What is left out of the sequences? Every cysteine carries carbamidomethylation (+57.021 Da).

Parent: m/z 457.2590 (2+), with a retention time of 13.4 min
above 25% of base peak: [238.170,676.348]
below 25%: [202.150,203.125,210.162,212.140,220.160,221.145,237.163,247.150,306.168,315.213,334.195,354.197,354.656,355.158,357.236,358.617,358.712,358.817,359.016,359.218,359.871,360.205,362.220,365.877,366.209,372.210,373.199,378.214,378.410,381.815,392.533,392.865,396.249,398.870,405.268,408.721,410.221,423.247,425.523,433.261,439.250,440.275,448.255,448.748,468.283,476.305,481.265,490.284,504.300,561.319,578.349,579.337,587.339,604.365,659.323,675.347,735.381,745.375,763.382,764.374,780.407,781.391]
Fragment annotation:
- 676.348: b7
- 238.170: y2
- 763.382: b8
- 659.323: b7-NH3
- 220.160: y2-H2O
- 504.300: b5
- 433.261: b4
- 561.319: b6
- 448.255: precursor-H2O(2+)
- 448.748: precursor-NH3(2+)
- 405.268: a4
- 735.381: a8
- 476.305: a5
- 410.221: y4
- 203.125: b2-NH3
- 481.265: y5
- 334.195: b3
- 221.145: y2-NH3
- 745.375: b8-H2O
Likeliest peptide: R(+6.02)GNVAGDSK(+4.03)
P(correct): 99%
Close rivals: none close
Modified residues: a heavy SILAC label on R1 and a SILAC label on K9
Monoisotopic mass: 912.5022 Da
Intensity explained: 58%
Bond coverage: 6 of 8
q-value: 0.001
Measured neutral mass: 912.503 Da
Stretches of unproven order: R1-N3

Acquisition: The sample is from Homo sapiens. The sample: strain: Jurkat (CD22BBz CAR clone) co-incubated with NALM6; material: cells; time: 15 min co-incubation; extract: phosphopeptides (TiO2 and Fe-NTA enrichment); fraction: high pH fraction 11. Protein cleavage by trypsin. The measurements used Q Exactive HF-X as the mass spectrometer and HCD for fragmentation.